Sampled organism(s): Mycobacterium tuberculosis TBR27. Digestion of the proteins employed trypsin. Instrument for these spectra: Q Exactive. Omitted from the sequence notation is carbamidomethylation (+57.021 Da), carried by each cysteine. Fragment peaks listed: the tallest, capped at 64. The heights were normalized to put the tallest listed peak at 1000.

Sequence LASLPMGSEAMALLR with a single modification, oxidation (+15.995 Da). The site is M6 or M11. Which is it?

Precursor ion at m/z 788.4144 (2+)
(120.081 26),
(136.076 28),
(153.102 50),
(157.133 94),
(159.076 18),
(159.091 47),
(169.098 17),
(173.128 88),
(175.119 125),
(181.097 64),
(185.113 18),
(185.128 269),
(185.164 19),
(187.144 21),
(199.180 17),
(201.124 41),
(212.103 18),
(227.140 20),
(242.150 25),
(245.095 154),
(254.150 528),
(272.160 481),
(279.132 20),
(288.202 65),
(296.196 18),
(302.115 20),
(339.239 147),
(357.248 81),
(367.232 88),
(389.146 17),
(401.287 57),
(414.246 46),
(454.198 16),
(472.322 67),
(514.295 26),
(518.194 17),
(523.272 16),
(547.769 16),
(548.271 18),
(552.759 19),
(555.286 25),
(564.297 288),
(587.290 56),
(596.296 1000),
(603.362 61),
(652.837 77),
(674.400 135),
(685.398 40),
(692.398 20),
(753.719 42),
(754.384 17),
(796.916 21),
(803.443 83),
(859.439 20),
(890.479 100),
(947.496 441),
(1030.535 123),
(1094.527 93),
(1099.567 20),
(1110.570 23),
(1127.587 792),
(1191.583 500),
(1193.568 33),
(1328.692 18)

The modified site is M6, giving LASLPM(+15.99)GSEAMALLR. Supporting ion data: y6 at 674.400, y8 at 890.479 and y9 at 947.496. Fit: M6, not M11.

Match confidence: high, 99%
What each peak is: 157.133 -> a2, 159.076 -> int. AS, 173.128 -> int. SL-CO, 175.119 -> y1, 185.128 -> b2, 201.124 -> int. SL, 245.095 -> int. PM(+15.99), 254.150 -> b3-H2O, 272.160 -> b3, 288.202 -> y2, 302.115 -> int. PM(+15.99)G, 367.232 -> b4-H2O, 389.146 -> int. PM(+15.99)GS, 401.287 -> y3, 472.322 -> y4, 518.194 -> int. PM(+15.99)GSE, 547.769 -> y10 2+, 548.271 -> y10 2+ M+1, 564.297 -> y11-CH4SO 2+, 587.290 -> y11-H2O 2+, 596.296 -> y11 2+, 603.362 -> y5, 652.837 -> y12 2+, 674.400 -> y6, 803.443 -> y7, 890.479 -> y8, 947.496 -> y9, 1030.535 -> y10-CH4SO, 1094.527 -> y10, 1127.587 -> y11-CH4SO, 1191.583 -> y11